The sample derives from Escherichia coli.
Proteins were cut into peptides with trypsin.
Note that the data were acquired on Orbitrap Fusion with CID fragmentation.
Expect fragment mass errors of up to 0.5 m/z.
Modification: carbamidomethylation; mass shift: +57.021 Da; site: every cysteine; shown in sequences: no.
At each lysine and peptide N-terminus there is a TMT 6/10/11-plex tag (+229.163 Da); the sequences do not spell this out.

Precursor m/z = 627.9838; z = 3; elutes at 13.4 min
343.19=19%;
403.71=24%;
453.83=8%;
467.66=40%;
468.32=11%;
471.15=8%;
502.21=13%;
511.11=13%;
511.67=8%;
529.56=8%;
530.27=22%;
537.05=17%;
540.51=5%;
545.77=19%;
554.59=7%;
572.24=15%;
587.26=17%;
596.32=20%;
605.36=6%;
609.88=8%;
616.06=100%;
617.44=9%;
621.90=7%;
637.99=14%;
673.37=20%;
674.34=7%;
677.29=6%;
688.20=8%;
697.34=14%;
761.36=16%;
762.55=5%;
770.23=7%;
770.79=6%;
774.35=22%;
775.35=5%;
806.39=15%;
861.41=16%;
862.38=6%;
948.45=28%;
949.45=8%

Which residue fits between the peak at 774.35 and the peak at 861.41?
They sit 87.06 apart, and that matches serine (S) (residue mass 87.03).

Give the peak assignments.
343.19 y3, 403.71 b4^2+, 467.66 b5^2+, 471.15 y4, 502.21 a2 or b6-H2O^2+, 530.27 b2, 545.77 b7-H2O^2+, 554.59 b7^2+, 572.24 y5, 596.32 b8-H2O^2+, 605.36 b8^2+, 673.37 y6, 674.34 y6 M+1, 677.29 b3, 697.34 b10-H2O^2+, 761.36 b11-H2O^2+, 770.23 b11^2+, 774.35 y7, 775.35 y7 M+1, 806.39 b4, 861.41 y8, 862.38 y8 M+1, 948.45 y9, 949.45 y9 M+1

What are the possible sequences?
YHFEQSSTTTQPAR
Posterior probability: 99%

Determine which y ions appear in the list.
y3, y4, y5, y6, y7, y8 and y9.

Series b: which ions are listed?
b2, b3, b4, b5, b7, b8 and b11.